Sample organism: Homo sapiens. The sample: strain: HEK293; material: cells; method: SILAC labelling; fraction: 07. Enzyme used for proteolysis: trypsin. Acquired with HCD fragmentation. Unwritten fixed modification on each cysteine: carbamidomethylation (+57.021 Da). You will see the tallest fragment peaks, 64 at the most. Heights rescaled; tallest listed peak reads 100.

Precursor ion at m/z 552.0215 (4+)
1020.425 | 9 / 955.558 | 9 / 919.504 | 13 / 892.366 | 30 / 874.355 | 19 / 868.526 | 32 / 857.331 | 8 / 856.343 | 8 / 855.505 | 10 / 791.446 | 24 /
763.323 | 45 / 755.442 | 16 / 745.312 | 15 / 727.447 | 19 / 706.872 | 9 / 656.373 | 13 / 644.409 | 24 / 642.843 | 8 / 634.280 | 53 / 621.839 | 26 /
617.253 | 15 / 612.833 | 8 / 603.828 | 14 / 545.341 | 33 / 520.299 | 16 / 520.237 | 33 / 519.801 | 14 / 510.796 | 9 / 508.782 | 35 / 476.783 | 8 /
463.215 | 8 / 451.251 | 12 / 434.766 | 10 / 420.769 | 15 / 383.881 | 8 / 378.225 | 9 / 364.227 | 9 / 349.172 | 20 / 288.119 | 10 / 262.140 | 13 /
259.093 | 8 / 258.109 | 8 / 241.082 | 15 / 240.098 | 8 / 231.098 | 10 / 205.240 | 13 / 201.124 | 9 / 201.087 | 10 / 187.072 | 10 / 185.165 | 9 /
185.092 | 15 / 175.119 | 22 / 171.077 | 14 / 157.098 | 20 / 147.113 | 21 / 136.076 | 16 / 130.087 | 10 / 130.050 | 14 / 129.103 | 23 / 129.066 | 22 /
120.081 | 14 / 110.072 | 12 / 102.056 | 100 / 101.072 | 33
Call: RKLEEVLSTEGAEENGNSDK
P(correct): 99%
Elemental formula: C89H149N27O38; Mass error: +0.5 ppm; Intensity explained: 54%; Source protein: Protein phosphatase 1G (PPM1G, O15355)
Ions assigned:
102.056 E immonium
129.103 y1-H2O
130.087 y1-NH3
147.113 y1
240.098 EGA-H2O internal
258.109 EGA internal
262.140 y2
288.119 TEG internal
349.172 y3
378.225 b6^2
434.766 b7^2
463.215 y4
519.801 b9-H2O^2
520.237 y5
520.299 b9-H2O^2 isotope
612.833 b11-H2O^2
617.253 y6-NH3
621.839 b11^2
634.280 y6
656.373 b5
727.447 a6
745.312 y7-H2O
755.442 b6
763.323 y7
868.526 b7
874.355 y8-H2O
892.366 y8
955.558 b8
1020.425 y10